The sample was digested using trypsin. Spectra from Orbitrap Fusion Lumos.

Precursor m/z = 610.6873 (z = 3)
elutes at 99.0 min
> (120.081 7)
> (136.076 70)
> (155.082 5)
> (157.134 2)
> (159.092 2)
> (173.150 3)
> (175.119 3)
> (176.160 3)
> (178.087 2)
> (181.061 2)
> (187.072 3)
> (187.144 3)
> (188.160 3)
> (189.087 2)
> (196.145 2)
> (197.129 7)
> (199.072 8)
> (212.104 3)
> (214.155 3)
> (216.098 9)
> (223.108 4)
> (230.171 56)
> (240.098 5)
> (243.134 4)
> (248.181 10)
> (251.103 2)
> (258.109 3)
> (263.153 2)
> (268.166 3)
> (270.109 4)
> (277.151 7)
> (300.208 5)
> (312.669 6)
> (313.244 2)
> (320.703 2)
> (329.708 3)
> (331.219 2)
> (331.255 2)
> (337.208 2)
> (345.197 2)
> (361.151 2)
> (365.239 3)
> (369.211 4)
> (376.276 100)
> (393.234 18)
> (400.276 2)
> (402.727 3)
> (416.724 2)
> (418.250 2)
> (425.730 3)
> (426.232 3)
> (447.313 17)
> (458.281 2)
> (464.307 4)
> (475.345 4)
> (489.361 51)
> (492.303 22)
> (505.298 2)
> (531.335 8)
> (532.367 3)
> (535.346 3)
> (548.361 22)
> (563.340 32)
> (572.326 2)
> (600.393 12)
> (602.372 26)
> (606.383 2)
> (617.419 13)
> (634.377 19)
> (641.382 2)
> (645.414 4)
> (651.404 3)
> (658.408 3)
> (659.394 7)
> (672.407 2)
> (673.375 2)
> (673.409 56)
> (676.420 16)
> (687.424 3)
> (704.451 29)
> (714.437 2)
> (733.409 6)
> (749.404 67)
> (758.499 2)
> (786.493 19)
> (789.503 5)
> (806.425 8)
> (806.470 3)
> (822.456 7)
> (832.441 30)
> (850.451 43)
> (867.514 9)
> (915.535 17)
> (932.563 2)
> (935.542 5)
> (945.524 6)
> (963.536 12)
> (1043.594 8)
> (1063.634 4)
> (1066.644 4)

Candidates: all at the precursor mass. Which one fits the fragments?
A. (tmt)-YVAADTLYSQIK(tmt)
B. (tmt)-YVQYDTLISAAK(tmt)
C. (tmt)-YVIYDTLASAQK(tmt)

A - (tmt)-YVAADTLYSQIK(tmt). Matched ions (b and y): 12 for A, 4 for B and 3 for C.

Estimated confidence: near certain
Peak labels:
376.28	y1
489.36	y2
617.42	y3
704.45	y4
867.51	y5
393.23	b1
492.30	b2
563.34	b3
634.38	b4
749.40	b5
850.45	b6
963.54	b7
600.39	y3-NH3
687.42	y4-NH3
1063.63	y7-H2O
832.44	b6-H2O
945.52	b7-H2O
365.24	a1
464.31	a2
535.35	a3
606.38	a4
822.46	a6
935.54	a7
187.07	int AD
216.10	int SQ
223.11	int YS-CO
251.10	int YS
258.11	int AAD
136.08	imm. Y
230.17	cleaved tag